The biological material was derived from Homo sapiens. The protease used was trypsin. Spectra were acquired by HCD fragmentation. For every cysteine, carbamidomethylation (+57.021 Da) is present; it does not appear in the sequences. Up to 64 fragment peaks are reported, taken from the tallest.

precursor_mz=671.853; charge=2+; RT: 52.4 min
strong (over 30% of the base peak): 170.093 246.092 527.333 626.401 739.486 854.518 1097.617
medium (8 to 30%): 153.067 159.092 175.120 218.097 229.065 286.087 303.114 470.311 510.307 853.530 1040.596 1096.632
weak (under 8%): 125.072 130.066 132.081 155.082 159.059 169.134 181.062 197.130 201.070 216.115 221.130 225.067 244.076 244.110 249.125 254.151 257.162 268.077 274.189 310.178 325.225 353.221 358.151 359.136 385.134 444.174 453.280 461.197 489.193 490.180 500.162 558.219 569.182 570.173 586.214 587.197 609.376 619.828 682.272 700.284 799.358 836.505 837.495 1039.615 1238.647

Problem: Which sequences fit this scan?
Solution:
* NMGWN[Deamidated]LVGPVVR (99%)

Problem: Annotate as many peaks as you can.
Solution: 527.333 -> y5, 626.401 -> y6, 854.518 -> y8, 739.486 -> y7, 1097.617 -> y10, 246.092 -> b2, 218.097 -> a2, 303.114 -> b3, 470.311 -> y4, 175.120 -> y1, 229.065 -> b2-NH3, 1040.596 -> y9, 159.092 -> Imm-W, 510.307 -> y5-NH3, 286.087 -> b3-NH3, 244.110 -> internal-GW, 359.136 -> internal-GWN[Deamidated], 274.189 -> y2, 257.162 -> y2-NH3, 587.197 -> b5-NH3, 216.115 -> internal-GW-CO, 254.151 -> internal-VGP, 453.280 -> y4-NH3, 700.284 -> b6-NH3, 489.193 -> b4, 169.134 -> internal-PV-CO, 353.221 -> internal-VGPV, 837.495 -> y8-NH3, 490.180 -> internal-MGWN[Deamidated], 461.197 -> a4, 609.376 -> y6-NH3, 586.214 -> b5-H2O, 197.130 -> internal-PV, 155.082 -> internal-GP

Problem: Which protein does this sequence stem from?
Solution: Glomulin (GLMN, Q92990), residues 60 to 71.

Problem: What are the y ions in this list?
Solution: y1, y2, y4, y5, y6, y7, y8, y9 and y10.

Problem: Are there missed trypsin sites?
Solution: There are none.